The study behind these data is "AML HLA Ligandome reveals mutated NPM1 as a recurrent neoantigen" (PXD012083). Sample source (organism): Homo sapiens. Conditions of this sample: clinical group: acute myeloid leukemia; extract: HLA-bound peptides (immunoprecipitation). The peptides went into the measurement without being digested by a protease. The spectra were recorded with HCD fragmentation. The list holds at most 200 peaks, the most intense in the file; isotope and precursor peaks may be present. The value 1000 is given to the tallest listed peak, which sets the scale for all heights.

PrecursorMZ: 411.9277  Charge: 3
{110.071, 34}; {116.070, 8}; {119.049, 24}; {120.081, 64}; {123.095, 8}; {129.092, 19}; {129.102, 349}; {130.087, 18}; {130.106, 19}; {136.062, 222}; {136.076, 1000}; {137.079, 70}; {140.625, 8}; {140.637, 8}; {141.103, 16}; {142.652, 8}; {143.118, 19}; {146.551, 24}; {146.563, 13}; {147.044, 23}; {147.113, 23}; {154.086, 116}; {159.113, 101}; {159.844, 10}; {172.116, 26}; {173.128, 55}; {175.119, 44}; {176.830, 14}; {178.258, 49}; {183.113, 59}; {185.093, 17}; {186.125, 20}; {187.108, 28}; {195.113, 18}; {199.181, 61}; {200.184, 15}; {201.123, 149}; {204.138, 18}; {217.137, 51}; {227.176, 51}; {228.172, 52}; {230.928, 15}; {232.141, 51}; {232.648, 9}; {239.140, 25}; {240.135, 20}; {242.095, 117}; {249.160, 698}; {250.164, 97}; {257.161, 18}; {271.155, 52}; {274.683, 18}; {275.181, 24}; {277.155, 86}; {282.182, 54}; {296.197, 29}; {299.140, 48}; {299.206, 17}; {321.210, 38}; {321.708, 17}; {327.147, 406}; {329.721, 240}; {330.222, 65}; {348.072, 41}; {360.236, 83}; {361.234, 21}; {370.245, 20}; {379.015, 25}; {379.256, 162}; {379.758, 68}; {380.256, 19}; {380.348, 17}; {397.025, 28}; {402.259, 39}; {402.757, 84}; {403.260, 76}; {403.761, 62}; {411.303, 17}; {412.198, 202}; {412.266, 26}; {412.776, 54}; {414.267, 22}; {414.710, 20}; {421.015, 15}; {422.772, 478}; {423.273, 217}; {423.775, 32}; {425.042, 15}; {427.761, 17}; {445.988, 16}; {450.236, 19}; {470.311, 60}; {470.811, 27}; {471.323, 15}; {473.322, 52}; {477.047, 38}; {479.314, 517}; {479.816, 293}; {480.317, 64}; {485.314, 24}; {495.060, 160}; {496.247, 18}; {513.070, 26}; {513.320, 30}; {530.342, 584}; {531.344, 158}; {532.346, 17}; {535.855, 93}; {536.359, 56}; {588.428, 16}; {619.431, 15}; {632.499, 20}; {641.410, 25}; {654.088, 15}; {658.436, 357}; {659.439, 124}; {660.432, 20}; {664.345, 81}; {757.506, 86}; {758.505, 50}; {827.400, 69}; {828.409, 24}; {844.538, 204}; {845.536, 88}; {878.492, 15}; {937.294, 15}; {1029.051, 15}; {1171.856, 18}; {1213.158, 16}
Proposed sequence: YIISVKGIKGR
Confidence in the match: high
Calculated mass: 1232.7605 Da | Mass error: +0.6 ppm | Bond coverage: 10 of 10 | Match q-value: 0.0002 | From protein: Large ribosomal subunit protein uL14 (RPL23, P62829) | Protein positions: 38-48 | Taxon: Homo sapiens
Fragment assignments:
ion	m/z
imm. Y	136.076
imm. Y M+1	137.079
int. SV-28	159.113
int. IS-28	173.128
y1	175.119
int. IS-18	183.113
int. KG	186.125
int. SV	187.108
int. II-28	199.181
int. II-28 M+1	200.184
int. IS	201.123
int. II	227.176
int. VK	228.172
y2	232.141
a2	249.160
a2 M+1	250.164
y5-17^2	257.161
b2	277.155
y8^3	282.182
int. KGI	299.206
y6-17^2	321.210
y6-17^2 M+1	321.708
y6^2	329.721
y6^2 M+1	330.222
y3	360.236
y7^2	379.256
y7^2 M+1	379.758
y7^2 M+2	380.256
y8^2	422.772
y8^2 M+1	423.273
y8^2 M+2	423.775
y9-18^2	470.311
y9-18^2 M+1	470.811
y4	473.322
y9^2	479.314
y9^2 M+1	479.816
y9^2 M+2	480.317
y5-17	513.320
y5	530.342
y5 M+1	531.344
y5 M+2	532.346
y10^2	535.855
y10^2 M+1	536.359
y6-17	641.410
y6	658.436
y6 M+1	659.439
y7	757.506
y7 M+1	758.505
y8	844.538
y8 M+1	845.536